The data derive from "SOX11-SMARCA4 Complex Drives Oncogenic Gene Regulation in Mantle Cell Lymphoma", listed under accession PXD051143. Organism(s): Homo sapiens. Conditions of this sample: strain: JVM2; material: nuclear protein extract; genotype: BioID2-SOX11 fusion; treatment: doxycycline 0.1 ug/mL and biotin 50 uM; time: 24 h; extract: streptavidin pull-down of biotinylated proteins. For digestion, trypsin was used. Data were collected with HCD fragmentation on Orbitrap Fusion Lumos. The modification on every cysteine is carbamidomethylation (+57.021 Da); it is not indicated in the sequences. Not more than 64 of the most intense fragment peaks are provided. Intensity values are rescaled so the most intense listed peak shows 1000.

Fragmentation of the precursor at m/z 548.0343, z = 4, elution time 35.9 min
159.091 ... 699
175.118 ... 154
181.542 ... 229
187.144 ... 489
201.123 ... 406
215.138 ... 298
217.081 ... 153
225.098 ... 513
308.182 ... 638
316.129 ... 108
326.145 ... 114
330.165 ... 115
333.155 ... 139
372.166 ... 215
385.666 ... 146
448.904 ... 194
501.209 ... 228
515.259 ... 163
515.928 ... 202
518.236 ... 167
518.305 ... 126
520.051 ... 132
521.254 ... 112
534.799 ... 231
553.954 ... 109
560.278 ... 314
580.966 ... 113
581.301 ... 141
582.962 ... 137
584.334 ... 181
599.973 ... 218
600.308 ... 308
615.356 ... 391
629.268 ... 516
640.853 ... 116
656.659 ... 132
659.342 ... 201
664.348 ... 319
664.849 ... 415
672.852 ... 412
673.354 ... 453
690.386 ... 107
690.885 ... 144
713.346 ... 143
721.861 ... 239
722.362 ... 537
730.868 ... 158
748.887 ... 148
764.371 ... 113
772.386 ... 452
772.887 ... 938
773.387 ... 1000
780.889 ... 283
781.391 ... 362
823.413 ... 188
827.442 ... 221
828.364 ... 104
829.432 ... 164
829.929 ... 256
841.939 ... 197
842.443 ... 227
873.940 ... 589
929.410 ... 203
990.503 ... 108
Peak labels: 827.442 y7 | 990.503 y8 +Y | 672.852 y11++ +PEK | 448.904 y11+++ | 780.889 y13++ +TD | 553.954 y14+++ +V | 873.940 y15++ +S | 582.962 y15+++ | 215.138 b2 +LT | 330.165 b3 +D | 600.308 b11++ | 640.853 y11-CH4SO++ | 748.887 y13-CH4SO++ | 841.939 y15-CH4SO++ | 721.861 b13-NH3++ | 187.144 a2 | 673.354 y11++ iso1 | 781.391 y13++ iso1 | 842.443 y15-CH4SO++ iso1
ID: LTDISVTDPEKYPHM(ox)LSVK (90%)
Theoretical neutral mass: 2188.1086 Da
Precursor mass error: -0.2 ppm
Backbone bonds with an ion: 8 of 18
Species: Homo sapiens
Stretches of unproven order: L1-T2, T7-D8, P9-K11, P13-K19